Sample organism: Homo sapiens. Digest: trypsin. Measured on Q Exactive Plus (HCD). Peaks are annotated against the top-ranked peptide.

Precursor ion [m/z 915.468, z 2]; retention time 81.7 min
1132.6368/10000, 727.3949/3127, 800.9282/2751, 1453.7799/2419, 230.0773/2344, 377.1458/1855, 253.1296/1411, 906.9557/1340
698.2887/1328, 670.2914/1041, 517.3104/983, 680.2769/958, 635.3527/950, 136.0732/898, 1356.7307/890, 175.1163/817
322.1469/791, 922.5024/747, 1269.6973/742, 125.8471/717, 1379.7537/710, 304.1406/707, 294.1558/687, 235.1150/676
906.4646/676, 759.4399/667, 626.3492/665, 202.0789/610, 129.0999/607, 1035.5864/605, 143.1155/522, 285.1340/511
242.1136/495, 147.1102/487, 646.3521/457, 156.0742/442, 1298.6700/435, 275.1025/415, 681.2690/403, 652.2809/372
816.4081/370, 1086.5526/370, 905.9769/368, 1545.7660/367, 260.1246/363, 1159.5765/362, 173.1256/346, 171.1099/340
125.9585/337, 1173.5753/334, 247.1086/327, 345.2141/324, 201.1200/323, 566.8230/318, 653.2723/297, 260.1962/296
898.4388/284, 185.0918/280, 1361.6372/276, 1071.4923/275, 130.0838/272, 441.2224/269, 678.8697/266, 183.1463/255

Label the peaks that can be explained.
517.3104 = y5+, 646.3521 = y6+ +E, 759.4399 = y7+ +L, 922.5024 = y8+ +Y, 1035.5864 = y9+ +L, 1132.6368 = y10+ +P, 566.8230 = y10++, 1269.6973 = y11+ +H, 635.3527 = y11++, 1356.7307 = y12+ +S, 678.8697 = y12++, 1453.7799 = y13+ +P, 727.3949 = y13++, 800.9282 = y14++ +F, 230.0773 = b2+ +ND, 377.1458 = b3+ +F, 698.2887 = b6+ +PSH, 1071.4923 = b9+ +PLY, 626.3492 = y11-H2O++, 680.2769 = b6-H2O+, 681.2690 = b6-NH3+, 670.2914 = a6+, 906.4646 = prec-H2O++, 906.9557 = prec-NH3++, 185.0918 = int PS

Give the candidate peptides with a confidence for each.
#1 NDFPSHPLYLEGALTR | 99%

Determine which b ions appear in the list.
b2, b3, b6 and b9.

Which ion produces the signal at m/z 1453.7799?
The peak at m/z 1453.7799 comes from y13+, that is, the last 13 residues (PSHPLYLEGALTR), charge 1+.